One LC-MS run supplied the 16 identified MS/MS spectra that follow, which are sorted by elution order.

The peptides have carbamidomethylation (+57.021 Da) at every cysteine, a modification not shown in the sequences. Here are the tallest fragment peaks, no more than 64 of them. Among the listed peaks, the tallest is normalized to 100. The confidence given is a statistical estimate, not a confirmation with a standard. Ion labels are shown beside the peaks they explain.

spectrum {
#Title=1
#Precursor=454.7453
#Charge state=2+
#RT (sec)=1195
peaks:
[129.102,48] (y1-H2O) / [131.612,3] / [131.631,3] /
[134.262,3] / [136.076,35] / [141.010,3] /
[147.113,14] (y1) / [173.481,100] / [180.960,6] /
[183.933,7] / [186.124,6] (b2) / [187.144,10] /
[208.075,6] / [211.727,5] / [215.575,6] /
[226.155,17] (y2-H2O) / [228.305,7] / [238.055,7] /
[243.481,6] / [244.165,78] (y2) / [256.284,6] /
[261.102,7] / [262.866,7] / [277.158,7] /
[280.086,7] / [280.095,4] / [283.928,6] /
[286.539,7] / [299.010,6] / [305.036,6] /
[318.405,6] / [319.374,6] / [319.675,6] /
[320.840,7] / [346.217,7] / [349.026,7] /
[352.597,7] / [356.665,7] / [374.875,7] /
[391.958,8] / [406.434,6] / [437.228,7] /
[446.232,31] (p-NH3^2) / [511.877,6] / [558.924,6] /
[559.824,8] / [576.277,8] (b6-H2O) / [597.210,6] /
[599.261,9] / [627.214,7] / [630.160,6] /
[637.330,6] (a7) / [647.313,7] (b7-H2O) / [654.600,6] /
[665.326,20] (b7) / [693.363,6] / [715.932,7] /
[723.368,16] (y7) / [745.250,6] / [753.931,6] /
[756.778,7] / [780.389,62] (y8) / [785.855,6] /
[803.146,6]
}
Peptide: KGSSFSAPK (99%)
Calculated monoisotopic mass: 907.4763 Da | Error: -0.3 ppm | Intensity explained: 41% | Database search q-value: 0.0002

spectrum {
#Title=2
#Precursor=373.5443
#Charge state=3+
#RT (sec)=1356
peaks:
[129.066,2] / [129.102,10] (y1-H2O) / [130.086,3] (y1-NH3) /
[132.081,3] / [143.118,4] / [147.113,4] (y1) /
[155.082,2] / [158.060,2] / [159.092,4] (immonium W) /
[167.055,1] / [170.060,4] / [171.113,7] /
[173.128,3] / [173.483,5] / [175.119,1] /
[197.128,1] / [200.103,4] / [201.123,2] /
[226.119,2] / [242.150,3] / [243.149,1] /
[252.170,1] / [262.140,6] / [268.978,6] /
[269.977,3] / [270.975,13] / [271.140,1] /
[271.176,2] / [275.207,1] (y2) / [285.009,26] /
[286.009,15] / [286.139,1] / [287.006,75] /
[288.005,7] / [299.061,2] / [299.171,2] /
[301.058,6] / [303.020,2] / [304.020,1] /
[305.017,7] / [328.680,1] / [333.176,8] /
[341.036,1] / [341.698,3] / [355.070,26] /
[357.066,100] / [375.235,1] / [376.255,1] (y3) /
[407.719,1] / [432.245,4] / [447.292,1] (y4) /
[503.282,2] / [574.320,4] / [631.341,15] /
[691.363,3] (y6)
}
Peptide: WLKDEATKK (90%)
Calculated monoisotopic mass: 1117.6132 Da | Error: -1.9 ppm | Intensity explained: 6% | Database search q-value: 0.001

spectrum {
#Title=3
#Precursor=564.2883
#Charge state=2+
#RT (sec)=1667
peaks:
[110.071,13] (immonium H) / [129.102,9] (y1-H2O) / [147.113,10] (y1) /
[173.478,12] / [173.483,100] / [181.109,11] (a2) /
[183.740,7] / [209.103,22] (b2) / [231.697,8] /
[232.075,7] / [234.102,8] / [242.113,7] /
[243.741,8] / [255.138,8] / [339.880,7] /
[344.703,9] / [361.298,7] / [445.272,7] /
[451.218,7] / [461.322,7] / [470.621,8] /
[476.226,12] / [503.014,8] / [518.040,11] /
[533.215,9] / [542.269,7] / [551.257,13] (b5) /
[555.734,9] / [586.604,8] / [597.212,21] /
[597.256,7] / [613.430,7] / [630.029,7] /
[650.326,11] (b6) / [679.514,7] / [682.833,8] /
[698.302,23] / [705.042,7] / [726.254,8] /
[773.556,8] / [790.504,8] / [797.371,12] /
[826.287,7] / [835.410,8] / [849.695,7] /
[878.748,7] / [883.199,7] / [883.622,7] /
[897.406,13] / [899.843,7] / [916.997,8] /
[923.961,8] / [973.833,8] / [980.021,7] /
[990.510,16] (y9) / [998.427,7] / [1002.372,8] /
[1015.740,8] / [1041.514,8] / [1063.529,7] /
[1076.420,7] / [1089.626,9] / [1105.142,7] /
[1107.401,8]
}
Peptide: HADLNVTTEK (99%)
Calculated monoisotopic mass: 1126.5619 Da | Error: +0.2 ppm | Intensity explained: 15% | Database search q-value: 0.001

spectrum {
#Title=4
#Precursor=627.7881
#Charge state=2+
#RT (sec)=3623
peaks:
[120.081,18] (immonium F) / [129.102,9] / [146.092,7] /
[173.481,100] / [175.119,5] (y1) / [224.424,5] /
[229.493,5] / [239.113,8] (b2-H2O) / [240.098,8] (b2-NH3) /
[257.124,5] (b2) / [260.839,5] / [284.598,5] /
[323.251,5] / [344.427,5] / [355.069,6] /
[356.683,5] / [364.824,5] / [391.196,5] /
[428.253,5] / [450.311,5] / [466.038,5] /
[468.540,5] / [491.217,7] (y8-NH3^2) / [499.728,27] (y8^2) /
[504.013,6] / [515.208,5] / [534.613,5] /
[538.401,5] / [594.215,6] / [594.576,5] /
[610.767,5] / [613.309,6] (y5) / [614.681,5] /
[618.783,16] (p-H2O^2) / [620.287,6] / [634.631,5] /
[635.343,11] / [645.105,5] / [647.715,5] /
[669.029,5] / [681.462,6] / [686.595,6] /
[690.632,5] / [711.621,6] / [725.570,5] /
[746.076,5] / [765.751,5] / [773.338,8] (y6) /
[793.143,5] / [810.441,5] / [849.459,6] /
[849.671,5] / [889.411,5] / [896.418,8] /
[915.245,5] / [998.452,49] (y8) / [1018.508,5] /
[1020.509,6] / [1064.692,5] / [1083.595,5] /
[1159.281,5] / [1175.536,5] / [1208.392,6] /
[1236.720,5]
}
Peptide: QQPQCGFSFR (90%)
Calculated monoisotopic mass: 1253.5611 Da | Error: +0.4 ppm | Intensity explained: 29% | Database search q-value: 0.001

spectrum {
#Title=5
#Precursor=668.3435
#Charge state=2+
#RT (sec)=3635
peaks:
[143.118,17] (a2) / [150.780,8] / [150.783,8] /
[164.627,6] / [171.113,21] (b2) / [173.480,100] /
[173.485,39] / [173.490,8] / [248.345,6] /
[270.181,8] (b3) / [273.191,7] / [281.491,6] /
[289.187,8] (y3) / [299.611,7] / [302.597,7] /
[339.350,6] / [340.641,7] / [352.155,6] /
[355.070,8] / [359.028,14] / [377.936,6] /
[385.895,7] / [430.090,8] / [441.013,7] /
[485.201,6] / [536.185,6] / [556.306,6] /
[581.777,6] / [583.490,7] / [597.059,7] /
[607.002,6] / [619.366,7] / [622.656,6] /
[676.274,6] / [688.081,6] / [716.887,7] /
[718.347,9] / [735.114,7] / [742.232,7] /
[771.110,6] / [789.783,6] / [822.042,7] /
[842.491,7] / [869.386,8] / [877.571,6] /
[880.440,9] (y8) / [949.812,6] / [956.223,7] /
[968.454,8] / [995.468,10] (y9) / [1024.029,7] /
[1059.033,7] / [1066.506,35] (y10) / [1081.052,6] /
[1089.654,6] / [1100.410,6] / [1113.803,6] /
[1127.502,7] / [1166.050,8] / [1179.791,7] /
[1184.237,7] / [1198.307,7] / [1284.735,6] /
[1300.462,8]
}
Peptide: VAVADEDYALAAK (90%)
Calculated monoisotopic mass: 1334.6718 Da | Error: +0.5 ppm | Intensity explained: 17% | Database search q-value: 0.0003

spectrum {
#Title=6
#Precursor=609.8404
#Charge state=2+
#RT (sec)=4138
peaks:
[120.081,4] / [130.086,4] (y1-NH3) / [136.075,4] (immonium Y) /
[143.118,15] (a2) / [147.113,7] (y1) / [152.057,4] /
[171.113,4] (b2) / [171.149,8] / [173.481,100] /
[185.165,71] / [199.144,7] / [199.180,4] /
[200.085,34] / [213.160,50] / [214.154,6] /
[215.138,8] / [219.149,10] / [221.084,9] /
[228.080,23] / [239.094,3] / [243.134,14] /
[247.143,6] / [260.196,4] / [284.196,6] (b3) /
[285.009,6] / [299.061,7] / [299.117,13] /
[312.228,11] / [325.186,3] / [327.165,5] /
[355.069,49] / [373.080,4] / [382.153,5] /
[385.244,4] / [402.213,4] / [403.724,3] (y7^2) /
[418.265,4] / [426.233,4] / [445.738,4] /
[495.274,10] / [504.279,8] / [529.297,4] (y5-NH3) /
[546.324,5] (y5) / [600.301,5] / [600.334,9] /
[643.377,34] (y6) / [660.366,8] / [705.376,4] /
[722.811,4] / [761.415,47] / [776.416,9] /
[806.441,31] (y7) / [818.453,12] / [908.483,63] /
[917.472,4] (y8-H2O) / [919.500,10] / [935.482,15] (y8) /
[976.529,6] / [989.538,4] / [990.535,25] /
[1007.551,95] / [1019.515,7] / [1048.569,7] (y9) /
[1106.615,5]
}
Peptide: GIIEYPTQVAK (90%)
Calculated monoisotopic mass: 1217.6656 Da | Error: +0.5 ppm | Intensity explained: 15% | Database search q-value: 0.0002
Likely interfering peptide: IVVFTNQGTIK, charge 2, m/z 610.36; its peaks: b2 (213.160), y2 (260.196), b3 (312.228), y4 (418.265), y6 (660.366), y7 (761.415), y8 (908.483), y9 (1007.551), y10 (1106.615)

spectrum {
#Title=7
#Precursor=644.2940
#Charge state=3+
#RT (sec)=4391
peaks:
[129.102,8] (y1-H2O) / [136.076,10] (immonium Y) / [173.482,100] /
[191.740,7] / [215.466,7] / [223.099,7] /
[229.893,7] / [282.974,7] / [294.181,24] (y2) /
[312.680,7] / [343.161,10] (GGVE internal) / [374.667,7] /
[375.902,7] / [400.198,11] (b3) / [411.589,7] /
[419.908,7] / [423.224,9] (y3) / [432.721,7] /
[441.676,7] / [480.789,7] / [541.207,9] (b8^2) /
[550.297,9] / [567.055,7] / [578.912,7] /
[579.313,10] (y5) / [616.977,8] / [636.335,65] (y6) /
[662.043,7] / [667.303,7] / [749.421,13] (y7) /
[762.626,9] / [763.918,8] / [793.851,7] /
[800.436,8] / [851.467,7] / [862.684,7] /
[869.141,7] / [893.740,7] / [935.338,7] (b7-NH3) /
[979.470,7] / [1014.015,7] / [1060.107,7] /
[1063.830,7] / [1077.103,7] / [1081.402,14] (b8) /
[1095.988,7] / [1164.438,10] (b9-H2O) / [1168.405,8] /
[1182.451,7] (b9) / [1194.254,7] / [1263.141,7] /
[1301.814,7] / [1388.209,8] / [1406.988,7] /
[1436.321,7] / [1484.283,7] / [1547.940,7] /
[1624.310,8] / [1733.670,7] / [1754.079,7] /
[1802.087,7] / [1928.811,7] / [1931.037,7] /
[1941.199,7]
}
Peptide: YVHYCDNETIGGVEFK (90%)
Calculated monoisotopic mass: 1929.8567 Da | Error: +1.8 ppm | Intensity explained: 32% | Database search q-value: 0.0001

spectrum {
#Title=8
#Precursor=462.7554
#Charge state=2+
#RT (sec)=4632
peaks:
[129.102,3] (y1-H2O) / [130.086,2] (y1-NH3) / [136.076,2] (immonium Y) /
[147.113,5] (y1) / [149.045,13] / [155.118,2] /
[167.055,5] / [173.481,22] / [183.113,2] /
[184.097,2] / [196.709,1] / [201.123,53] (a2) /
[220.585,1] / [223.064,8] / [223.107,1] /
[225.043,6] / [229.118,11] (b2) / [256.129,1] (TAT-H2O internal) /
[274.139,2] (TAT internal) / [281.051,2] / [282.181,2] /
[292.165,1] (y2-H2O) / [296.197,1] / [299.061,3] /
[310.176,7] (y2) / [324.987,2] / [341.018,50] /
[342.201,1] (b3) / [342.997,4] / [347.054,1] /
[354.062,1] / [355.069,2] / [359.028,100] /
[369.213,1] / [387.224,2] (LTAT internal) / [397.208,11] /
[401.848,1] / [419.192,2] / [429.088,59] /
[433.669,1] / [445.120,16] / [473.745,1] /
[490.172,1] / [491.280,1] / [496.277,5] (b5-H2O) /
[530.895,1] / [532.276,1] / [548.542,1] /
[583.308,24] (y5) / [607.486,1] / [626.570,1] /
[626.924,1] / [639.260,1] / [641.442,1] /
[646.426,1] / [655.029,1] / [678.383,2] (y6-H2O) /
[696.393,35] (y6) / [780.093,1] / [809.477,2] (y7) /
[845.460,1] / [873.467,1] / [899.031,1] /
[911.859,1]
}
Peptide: DLLTATYK (99%)
Calculated monoisotopic mass: 923.4964 Da | Error: -0.2 ppm | Intensity explained: 32% | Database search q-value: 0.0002

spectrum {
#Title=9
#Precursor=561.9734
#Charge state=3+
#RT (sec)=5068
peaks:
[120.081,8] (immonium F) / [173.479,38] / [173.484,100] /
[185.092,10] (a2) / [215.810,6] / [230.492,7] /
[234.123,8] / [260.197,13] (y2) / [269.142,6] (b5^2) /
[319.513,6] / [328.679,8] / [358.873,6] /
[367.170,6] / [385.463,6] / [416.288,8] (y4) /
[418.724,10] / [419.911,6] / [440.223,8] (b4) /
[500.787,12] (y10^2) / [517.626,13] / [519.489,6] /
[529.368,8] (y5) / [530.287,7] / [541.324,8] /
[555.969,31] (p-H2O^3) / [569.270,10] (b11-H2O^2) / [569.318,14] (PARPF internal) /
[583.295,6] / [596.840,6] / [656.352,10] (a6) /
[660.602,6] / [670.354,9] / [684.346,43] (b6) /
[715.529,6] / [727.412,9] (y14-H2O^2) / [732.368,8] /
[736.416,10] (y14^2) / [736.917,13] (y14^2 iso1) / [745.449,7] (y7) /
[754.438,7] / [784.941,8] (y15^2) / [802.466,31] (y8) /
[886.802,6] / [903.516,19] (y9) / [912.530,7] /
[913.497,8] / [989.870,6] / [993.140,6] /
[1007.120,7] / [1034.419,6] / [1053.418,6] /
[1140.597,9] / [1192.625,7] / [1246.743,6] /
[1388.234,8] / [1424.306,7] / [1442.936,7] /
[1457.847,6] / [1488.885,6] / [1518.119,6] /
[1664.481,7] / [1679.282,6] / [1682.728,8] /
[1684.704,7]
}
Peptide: DPARPFPTGSELGVLK (99%)
Calculated monoisotopic mass: 1682.8992 Da | Error: -0.5 ppm | Intensity explained: 39% | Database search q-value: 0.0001

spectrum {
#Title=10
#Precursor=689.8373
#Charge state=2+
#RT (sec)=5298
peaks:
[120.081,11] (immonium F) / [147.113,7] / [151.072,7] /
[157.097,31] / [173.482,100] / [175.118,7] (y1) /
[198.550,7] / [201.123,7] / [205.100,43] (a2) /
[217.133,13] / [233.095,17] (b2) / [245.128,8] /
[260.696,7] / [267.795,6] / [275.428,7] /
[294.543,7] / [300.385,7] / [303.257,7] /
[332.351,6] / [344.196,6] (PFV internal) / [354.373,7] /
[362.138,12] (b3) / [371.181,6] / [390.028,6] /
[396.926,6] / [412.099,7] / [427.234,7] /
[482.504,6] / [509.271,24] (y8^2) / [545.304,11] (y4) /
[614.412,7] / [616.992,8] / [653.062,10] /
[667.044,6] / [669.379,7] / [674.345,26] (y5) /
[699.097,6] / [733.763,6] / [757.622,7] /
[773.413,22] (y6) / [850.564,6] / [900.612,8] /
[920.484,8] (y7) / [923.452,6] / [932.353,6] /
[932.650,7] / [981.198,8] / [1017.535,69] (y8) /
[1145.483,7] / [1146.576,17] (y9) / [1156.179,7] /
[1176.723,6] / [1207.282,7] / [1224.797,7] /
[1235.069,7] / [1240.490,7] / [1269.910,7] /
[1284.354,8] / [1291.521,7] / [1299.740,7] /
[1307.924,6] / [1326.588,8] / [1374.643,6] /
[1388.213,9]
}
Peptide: TMEPFVEELQR (99%)
Calculated monoisotopic mass: 1377.6599 Da | Error: +0.1 ppm | Intensity explained: 36% | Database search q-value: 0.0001

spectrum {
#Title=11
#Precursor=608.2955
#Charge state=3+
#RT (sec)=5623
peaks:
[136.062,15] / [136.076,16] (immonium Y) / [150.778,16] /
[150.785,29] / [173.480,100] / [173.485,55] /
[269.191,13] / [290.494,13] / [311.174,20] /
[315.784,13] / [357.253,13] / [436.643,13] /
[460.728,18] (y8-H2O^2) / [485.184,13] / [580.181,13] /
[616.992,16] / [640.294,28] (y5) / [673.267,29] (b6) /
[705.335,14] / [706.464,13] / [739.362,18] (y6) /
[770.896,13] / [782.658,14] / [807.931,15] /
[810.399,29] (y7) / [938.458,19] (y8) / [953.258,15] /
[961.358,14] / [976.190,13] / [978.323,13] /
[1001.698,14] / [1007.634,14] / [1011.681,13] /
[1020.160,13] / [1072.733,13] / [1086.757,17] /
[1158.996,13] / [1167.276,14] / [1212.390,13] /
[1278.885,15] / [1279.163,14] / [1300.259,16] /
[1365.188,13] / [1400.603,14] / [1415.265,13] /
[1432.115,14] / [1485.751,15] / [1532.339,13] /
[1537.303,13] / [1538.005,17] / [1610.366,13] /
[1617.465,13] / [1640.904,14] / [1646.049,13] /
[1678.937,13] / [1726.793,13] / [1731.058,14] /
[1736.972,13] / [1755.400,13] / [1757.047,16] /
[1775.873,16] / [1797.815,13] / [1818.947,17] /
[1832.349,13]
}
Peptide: IAEDDEIVQAVNDYTK (90%)
Calculated monoisotopic mass: 1821.8632 Da | Error: +0.8 ppm | Intensity explained: 14% | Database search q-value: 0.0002

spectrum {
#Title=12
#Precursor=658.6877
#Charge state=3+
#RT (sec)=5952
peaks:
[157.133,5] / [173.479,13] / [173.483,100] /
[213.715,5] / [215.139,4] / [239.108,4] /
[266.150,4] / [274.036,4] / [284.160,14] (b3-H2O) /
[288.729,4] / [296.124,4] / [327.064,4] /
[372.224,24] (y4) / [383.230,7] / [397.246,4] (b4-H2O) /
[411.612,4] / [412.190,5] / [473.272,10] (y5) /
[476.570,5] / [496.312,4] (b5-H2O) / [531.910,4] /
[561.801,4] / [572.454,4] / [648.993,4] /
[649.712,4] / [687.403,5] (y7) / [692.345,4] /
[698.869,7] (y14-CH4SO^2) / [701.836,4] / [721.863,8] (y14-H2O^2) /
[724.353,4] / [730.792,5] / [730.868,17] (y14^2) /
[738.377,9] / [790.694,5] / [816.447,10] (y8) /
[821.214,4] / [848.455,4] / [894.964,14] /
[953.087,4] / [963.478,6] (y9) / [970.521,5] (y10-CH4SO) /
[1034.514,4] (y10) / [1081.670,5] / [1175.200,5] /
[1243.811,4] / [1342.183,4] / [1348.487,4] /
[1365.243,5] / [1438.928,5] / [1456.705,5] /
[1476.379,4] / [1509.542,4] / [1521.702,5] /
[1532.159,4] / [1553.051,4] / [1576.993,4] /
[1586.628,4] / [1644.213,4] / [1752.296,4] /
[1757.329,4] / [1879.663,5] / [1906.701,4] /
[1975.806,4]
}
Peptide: LSTIVPDTLAM(+15.99)ETLTPGAK (90%)
Calculated monoisotopic mass: 1973.0391 Da | Error: +1.1 ppm | Intensity explained: 26% | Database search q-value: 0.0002

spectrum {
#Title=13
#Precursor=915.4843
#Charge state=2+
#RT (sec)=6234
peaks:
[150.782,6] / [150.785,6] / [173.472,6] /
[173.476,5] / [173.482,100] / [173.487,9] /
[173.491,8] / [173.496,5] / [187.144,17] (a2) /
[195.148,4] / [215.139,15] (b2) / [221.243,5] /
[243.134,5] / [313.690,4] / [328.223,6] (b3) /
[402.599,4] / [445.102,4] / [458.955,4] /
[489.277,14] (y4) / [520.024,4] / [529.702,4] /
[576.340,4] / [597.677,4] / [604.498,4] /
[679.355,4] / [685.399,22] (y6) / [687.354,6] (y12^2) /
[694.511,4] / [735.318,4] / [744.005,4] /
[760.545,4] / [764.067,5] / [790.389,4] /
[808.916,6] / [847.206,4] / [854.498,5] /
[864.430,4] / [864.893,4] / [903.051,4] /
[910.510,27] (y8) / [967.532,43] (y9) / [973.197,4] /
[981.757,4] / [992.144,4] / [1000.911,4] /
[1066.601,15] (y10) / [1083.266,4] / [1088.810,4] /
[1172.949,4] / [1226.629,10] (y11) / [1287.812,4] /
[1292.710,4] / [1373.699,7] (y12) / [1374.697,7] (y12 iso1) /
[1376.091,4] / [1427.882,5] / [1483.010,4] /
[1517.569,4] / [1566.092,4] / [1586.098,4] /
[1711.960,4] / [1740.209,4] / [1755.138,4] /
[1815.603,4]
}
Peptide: TLLEFCVGPQPVSNLR (99%)
Calculated monoisotopic mass: 1828.9506 Da | Error: +1.9 ppm | Intensity explained: 37% | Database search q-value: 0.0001

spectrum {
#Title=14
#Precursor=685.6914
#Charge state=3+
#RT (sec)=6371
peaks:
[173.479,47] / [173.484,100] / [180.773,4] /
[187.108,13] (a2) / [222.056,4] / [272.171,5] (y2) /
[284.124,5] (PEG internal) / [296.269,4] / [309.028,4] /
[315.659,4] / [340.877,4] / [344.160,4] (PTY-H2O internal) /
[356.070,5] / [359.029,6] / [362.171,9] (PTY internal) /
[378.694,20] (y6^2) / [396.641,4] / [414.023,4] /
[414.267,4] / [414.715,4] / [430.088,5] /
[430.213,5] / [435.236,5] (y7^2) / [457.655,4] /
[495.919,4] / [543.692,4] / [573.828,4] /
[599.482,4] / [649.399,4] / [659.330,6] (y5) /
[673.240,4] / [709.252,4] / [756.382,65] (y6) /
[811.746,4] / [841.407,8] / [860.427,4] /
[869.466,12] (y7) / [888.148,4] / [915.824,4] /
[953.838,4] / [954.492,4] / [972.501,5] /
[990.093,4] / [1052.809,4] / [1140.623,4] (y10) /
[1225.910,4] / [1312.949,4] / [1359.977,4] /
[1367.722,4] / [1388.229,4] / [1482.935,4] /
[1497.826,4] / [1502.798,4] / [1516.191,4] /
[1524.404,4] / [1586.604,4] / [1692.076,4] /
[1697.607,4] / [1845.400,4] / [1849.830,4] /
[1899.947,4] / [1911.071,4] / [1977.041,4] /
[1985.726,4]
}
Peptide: DVPTYLPEGTILPCNLPR (90%)
Calculated monoisotopic mass: 2054.0507 Da | Error: +0.8 ppm | Intensity explained: 29% | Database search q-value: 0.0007

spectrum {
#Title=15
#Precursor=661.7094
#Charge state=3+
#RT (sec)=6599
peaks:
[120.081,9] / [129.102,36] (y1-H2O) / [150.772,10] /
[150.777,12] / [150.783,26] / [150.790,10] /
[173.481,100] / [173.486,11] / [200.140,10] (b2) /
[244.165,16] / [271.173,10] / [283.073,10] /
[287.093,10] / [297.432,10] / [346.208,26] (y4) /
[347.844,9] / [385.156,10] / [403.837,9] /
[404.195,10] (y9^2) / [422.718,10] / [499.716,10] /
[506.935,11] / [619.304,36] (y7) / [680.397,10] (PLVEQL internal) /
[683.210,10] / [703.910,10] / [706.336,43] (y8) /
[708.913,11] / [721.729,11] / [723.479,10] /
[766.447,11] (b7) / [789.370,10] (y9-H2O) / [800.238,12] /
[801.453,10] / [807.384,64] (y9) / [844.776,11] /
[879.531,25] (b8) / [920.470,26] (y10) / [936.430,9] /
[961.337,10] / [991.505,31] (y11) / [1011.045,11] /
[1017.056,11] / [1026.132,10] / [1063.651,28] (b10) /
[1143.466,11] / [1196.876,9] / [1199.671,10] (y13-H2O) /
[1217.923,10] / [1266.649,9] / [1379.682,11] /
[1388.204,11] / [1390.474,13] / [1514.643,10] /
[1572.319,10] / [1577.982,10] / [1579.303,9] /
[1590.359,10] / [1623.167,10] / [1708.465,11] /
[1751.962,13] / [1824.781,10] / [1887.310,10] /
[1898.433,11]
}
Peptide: AKPLVEQLIAITSGTDAGAK (90%)
Calculated monoisotopic mass: 1982.1048 Da | Error: +0.8 ppm | Intensity explained: 38% | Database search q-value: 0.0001

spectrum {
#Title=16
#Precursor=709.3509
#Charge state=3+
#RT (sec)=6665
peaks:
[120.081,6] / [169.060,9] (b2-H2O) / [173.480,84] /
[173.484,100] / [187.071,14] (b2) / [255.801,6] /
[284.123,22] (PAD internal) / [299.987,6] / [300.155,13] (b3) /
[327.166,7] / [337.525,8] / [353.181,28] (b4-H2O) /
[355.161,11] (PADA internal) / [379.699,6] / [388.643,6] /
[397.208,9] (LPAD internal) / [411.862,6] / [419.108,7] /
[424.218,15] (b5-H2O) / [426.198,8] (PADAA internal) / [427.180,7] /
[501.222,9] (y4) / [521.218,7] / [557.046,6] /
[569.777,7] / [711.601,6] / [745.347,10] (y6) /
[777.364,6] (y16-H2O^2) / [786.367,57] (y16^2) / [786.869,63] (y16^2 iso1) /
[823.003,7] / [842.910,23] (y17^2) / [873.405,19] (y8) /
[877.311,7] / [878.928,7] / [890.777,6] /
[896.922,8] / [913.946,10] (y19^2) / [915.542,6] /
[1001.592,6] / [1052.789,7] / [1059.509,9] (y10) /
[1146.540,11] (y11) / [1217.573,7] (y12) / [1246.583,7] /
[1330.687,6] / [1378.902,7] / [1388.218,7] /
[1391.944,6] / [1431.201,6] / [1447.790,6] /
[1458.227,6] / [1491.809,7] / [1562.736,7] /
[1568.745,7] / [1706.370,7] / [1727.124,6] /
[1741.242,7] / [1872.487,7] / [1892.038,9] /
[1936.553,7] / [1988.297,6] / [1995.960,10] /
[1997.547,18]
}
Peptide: EGLAALPADAASSVGAMLCGHK (90%)
Calculated monoisotopic mass: 2125.0296 Da | Error: +0.6 ppm | Intensity explained: 42% | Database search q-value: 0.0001

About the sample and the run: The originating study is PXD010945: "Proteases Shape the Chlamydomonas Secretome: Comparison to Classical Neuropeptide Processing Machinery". This sample is of Chlamydomonas reinhardtii origin. Recorded for this sample: material: soluble secretome of mating gametes; extract: SDS-PAGE gel slice, tryptic digest. Digestion was done with trypsin. MS/MS on Orbitrap Fusion, fragmentation by HCD.